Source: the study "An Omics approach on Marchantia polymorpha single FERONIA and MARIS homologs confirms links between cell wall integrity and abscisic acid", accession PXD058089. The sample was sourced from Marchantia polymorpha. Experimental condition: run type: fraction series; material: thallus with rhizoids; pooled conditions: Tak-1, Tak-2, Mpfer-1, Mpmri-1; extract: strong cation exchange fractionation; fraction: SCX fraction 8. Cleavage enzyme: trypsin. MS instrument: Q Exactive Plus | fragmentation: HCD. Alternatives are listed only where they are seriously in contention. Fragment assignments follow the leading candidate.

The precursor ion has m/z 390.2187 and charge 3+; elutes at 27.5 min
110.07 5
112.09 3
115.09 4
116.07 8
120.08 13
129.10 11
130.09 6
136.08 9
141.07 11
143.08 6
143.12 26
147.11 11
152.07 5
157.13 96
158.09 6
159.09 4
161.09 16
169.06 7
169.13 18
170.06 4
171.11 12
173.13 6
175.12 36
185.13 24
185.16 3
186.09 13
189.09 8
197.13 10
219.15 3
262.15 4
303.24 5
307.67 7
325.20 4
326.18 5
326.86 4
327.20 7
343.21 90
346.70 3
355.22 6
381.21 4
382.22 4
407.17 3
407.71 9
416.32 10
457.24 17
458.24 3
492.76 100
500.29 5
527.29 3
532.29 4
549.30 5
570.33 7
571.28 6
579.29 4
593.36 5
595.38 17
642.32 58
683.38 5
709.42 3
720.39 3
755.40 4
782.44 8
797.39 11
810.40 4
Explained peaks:
175.12: y1 +R
343.21: y3 +PA
458.24: y4 +D
307.67: y5^2 +R
407.71: y7^2 +AE
457.24: y8^2 +V
492.76: y9^2 +A
549.30: y10^2 +I
185.13: b2 +AI
158.09: y1-NH3
325.20: y3-H2O
326.18: y3-NH3
797.39: y7-NH3
157.13: a2
143.12: AV-CO internal
171.11: AV internal
112.09: imm. R-NH3
Proposed peptide: AIAVAERDPAR
Probability correct: 99%
Formula: C49H85N17O16
Backbone bonds with an ion: 8 of 10
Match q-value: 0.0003